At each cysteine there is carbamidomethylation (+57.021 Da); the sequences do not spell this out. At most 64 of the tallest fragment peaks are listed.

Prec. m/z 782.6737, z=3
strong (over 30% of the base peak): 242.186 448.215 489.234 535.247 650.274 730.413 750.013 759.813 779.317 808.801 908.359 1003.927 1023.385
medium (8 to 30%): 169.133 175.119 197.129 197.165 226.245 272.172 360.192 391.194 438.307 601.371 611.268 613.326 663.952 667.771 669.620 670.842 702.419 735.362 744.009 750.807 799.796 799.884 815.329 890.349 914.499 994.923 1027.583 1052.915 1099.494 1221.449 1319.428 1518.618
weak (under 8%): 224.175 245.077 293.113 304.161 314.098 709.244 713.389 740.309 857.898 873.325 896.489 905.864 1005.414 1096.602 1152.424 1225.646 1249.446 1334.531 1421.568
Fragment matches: 175.119 y1, 304.161 y2, 391.194 y3, 448.215 y4, 535.247 y5, 650.274 y6, 779.317 y7, 908.359 y8, 1023.385 y9, 1152.424 y10, 1319.428 y11, 808.801 y14++, 873.325 y15++, 1052.915 y18++, 242.186 b2, 438.307 b4, 601.371 b5, 730.413 b6, 914.499 b8, 1027.583 b9, 890.349 y8-H2O, 1221.449 y11-H3PO4, 1334.531 y12-H3PO4, 667.771 y12-H3PO4++, 1421.568 y13-H3PO4, 1518.618 y14-H3PO4, 759.813 y14-H3PO4++, 799.796 y14-H2O++, 905.864 y16-H3PO4++, 1003.927 y18-H3PO4++, 224.175 b2-H2O, 713.389 b6-NH3, 896.489 b8-H2O, 1096.602 b10-H3PO4, 1225.646 b11-H3PO4, 613.326 b11-H3PO4++, 670.842 b12-H3PO4++, 735.362 b13-H3PO4++, 799.884 b14-H3PO4++, 702.419 a6, 750.013 prec-H3PO4+++, 169.133 PV-CO internal, 197.129 PV internal, 245.077 ED internal, 293.113 YE internal, 360.192 PVY internal, 489.234 PVYE internal, 709.244 PSLS[Phospho]ED internal
Rank 1: KLPVYEPSLS[Phospho]EDEEDSGSER (high, 99%)
Modifications: phosphorylation on S10
Chemical formula: C95H149N24O43P
Theoretical neutral mass: 2344.9948 Da
Share of listed intensity explained: 87%
Bonds covered: 16 of 19
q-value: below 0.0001
Observed mass: 2344.999 Da

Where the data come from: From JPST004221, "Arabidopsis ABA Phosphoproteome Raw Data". Origin (species): Arabidopsis thaliana. Sample details: strain: Col-0; genotype: wild type; material: root; treatment: abscisic acid (ABA); dose: 50 µM; time: 0 min; extract: phosphopeptide enrichment (HAMMOC). Cleaved with trypsin. Setup: Q Exactive, HCD.